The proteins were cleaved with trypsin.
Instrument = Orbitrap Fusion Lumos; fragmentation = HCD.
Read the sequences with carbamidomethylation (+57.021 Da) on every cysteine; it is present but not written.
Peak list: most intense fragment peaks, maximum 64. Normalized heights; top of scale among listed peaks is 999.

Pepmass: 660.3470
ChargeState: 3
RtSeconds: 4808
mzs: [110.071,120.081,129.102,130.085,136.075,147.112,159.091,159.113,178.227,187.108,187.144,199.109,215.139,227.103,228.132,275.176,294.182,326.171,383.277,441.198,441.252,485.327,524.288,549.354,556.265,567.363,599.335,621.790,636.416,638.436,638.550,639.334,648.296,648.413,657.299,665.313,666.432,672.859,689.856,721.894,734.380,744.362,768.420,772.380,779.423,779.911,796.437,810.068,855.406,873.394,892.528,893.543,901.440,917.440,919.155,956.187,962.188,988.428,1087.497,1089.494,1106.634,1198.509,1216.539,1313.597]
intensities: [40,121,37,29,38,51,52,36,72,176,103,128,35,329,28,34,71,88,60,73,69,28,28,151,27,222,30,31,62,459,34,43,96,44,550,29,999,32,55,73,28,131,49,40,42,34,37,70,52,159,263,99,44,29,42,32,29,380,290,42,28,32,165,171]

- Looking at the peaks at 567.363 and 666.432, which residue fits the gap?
  The residue mass of valine (V) is 99.068, which matches the gap of 99.069.

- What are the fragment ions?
  * 666.432 = b6
* 657.299 = y11++
* 638.436 = a6
* 988.428 = y8
* 227.103 = int PE
* 1087.497 = y9
* 892.528 = b8
* 567.363 = b5
* 187.108 = int SV
* 1313.597 = y11
* 1216.539 = y10
* 873.394 = y7
* 549.354 = b5-H2O
* 744.362 = y6
* 199.109 = int PE-CO
* 120.081 = immonium F
* 648.296 = y11-H2O++
* 326.171 = int VPE
* 441.198 = int PEVD
* 294.182 = y2
* 441.252 = y3
* 383.277 = b3
* 147.112 = y1
* 648.413 = b6-H2O
* 129.102 = y1-H2O
* 159.113 = int SV-CO
* 275.176 = b5-H2O++
* 130.085 = y1-NH3
* 1106.634 = b10

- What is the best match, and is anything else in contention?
  RILPSVPEVDESTDFFK
Estimated probability: 0.99
Other contenders: n/a

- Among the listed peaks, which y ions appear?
  y1, y2, y3, y6, y7, y8, y9, y10 and y11.

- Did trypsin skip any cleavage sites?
  1: after R1.